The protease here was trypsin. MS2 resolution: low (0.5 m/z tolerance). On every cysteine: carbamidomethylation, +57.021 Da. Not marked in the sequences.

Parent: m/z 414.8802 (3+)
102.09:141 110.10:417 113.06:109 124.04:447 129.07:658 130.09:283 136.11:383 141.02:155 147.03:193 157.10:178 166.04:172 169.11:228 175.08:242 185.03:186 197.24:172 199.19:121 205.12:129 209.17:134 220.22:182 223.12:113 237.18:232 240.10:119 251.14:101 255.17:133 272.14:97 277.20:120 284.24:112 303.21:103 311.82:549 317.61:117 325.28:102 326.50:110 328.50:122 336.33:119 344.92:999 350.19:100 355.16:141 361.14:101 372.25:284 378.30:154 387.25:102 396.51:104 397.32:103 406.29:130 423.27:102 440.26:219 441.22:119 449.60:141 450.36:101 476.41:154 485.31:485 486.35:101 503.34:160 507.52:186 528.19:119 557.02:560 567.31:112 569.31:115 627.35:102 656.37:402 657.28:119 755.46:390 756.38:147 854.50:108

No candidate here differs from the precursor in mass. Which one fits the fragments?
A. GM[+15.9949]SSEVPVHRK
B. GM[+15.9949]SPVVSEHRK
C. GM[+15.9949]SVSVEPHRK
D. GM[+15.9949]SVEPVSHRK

It's B: GM[+15.9949]SPVVSEHRK. Counting the matched b and y ions gives 6 for A, 12 for B, 6 for C and 6 for D.

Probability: 99%
Matched peaks:
ion	m/z
imm. H	110.10
y1-H2O	129.07
y1	147.03
b2	205.12
y2	303.21
y6 2+	378.30
y3-NH3	423.27
y3	440.26
y8 2+	476.41
y4	569.31
y5	656.37
y5 iso1	657.28
y6	755.46
y6 iso1	756.38
y7	854.50